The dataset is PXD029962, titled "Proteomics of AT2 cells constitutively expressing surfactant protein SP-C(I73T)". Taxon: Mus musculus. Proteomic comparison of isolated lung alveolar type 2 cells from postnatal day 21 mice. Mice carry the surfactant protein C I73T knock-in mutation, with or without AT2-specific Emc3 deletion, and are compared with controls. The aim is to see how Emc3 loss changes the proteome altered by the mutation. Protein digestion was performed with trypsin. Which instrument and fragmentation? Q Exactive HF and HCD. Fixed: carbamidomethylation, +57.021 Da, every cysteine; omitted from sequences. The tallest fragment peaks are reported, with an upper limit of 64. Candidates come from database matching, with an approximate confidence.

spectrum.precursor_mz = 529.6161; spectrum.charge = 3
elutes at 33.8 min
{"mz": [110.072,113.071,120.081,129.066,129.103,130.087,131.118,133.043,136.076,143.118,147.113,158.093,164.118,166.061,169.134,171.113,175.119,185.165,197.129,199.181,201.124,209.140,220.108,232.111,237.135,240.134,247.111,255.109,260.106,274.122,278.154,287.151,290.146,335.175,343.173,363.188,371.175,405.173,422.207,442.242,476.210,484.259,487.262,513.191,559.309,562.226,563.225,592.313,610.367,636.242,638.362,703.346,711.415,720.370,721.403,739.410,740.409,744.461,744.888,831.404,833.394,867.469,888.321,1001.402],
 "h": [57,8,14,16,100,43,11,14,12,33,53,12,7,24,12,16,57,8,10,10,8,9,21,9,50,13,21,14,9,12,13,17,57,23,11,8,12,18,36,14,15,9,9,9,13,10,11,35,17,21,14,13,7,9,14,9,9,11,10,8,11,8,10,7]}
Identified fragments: 147.11 -> y_1 +K | 278.15 -> y_2 +M | 335.18 -> y_3 +G | 422.21 -> y_4 +S | 592.31 -> y_6 +GL | 720.37 -> y_7 +Q | 171.11 -> b_2 +VA | 442.24 -> b_4 +DR | 638.36 -> b_6 +PV | 739.41 -> b_7 +T | 867.47 -> b_8 +Q | 129.10 -> y_1-H2O | 130.09 -> y_1-NH3 | 703.35 -> y_7-NH3 | 831.40 -> y_8-NH3 | 721.40 -> b_7-H2O | 143.12 -> a_2 | 610.37 -> a_6 | 711.42 -> a_7 | 343.17 -> ADR internal
Candidates:
#1 VADRPVTQQGLSGMK - almost certain
Elemental formula: C66H115N21O22S
Calculated mass: 1585.8246 Da
Precursor mass error: +1.2 ppm
Matched intensity: 40%
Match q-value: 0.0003
Protein's organism: Mus musculus
Observed mass: 1585.826 Da